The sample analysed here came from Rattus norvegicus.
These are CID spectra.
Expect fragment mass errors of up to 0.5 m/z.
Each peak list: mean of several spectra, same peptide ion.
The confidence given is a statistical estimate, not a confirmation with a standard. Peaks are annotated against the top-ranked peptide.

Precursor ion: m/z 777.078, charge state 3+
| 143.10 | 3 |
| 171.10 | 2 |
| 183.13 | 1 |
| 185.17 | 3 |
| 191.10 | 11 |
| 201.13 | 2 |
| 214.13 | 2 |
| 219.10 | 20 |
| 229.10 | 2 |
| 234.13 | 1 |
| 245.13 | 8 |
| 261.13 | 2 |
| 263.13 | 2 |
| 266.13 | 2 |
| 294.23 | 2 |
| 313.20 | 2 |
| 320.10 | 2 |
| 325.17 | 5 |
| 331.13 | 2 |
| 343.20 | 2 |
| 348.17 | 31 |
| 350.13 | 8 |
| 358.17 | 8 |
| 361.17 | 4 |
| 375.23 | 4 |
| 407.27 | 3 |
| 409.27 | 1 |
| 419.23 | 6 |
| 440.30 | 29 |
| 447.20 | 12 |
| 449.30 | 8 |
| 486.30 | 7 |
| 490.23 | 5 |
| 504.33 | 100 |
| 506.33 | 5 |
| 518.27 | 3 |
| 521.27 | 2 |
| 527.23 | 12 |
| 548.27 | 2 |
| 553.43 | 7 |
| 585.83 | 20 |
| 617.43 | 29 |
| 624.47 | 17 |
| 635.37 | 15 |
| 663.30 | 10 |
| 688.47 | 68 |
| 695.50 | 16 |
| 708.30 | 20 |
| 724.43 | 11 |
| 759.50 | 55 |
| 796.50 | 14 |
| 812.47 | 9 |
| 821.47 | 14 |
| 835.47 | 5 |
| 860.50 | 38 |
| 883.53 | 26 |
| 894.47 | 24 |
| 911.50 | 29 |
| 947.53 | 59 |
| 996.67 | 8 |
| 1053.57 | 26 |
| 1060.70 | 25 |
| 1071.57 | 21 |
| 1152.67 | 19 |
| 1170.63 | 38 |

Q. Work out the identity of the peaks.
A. y3 407.27, y4 504.33, y5 617.43, y6 688.47, y7 759.50, y8 860.50, y9 947.53, y10 1060.70, b2 219.10, b3 348.17, b4 447.20, b6 708.30, b7 821.47, b9 1071.57, b10 1170.63, b10^2 585.83, b11^2 635.37, y4-18 486.30, b2-18 201.13, b9-18 1053.57, b10-18 1152.67, b15-18^2 812.47, a2 191.10, a4 419.23

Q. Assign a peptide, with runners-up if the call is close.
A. {"SMEVNFLSYVVLSTAALPM[Oxidation]LK": "99%"}

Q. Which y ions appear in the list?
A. y3, y4, y5, y6, y7, y8, y9 and y10.

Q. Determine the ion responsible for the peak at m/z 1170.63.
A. The ion observed at m/z 1170.63 is b10. It represents the first 10 residues (SMEVNFLSYV), charge 1+.

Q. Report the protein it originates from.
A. 11-beta-hydroxysteroid dehydrogenase 1 (Hsd11b1, P16232), residues 135 to 155.

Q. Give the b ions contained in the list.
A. b2, b3, b4, b6, b7, b9, b10 and b11.